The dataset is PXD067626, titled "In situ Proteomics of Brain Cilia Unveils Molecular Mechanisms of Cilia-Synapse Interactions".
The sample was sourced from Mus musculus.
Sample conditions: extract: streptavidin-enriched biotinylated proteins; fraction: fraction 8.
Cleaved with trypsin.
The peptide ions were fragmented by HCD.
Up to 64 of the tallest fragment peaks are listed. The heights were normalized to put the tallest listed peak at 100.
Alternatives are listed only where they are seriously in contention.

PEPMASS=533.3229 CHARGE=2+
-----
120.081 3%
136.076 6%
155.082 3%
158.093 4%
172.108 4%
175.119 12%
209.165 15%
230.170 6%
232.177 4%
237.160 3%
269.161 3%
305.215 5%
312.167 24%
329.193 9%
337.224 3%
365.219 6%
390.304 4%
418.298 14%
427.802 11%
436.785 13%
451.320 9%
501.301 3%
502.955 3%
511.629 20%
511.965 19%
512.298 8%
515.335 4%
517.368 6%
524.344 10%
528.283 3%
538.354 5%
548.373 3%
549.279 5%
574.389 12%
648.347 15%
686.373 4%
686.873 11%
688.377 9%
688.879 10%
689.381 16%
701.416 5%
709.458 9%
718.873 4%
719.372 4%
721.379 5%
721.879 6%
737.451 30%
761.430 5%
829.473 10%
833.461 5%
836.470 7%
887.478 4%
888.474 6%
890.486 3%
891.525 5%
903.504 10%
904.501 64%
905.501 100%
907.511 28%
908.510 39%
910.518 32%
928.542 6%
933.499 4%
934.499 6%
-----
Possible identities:
1) (tmtpro)-LVGYPGR, probability 0.95
Modified residues: a TMTpro tag on the N-terminus | Molecular formula: C43[13C]7H81N11[15N]2O12 | Theoretical neutral mass: 1064.6303 Da | Error: +0.9 ppm | Share of listed intensity explained: 22% | Bond coverage: 5 of 6 | Source protein: Exostosin-2 (Ext2, P70428) | Species: Mus musculus | Order not fixed by the main ion series: P5-G6
Marked peaks:
136.076  immonium Y
158.093  y(1)-NH3
175.119  y(1)
305.215  cleaved tag
312.167  y(3)-NH3
329.193  y(3)
390.304  a(1)
418.298  b(1)
517.368  b(2)
549.279  y(5)
574.389  b(3)
648.347  y(6)
709.458  a(4)
737.451  b(4)
891.525  b(6)